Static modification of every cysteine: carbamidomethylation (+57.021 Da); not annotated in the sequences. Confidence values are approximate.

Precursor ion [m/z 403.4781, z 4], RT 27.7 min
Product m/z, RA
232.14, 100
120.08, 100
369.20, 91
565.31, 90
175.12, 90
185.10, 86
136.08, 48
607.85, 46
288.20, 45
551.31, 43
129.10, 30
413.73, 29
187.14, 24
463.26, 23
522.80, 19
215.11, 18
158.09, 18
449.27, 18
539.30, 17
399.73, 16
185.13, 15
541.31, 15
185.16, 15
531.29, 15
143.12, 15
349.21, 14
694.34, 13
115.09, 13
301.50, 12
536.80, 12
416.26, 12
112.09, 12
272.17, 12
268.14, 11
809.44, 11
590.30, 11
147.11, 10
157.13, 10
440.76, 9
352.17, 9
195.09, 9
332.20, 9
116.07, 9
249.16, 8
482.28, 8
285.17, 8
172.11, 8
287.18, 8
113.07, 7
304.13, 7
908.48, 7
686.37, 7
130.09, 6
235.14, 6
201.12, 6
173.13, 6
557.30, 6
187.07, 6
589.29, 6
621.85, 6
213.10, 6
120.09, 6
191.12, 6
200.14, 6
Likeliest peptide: LVRGDREVFGIHGR (very high, 99%)
Modifications: none
Molecular formula: C70H115N25O19
Calculated monoisotopic mass: 1609.8801 Da
Mass error: +2.0 ppm
Matched intensity: 56%
Bond coverage: 9 of 13
Observed mass: 1609.883 Da
Assigned peaks:
112.09	R-NH3 immonium
120.08	F immonium
158.09	y1-NH3
175.12	y1
185.10	y3++
185.16	a2
195.09	HG internal
215.11	y2-NH3
232.14	y2
349.21	b6++
352.17	y3-NH3
369.20	y3
413.73	b7++
463.26	b8++
482.28	y4
536.80	b9++
539.30	y5
541.31	b5
565.31	b10++
621.85	b11++
686.37	y6

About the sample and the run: The specimen is from Streptomyces peucetius subsp. caesius. Enzymatic digestion was performed using trypsin. The peptide ions were fragmented by HCD; the mass spectrometer was Q Exactive HF.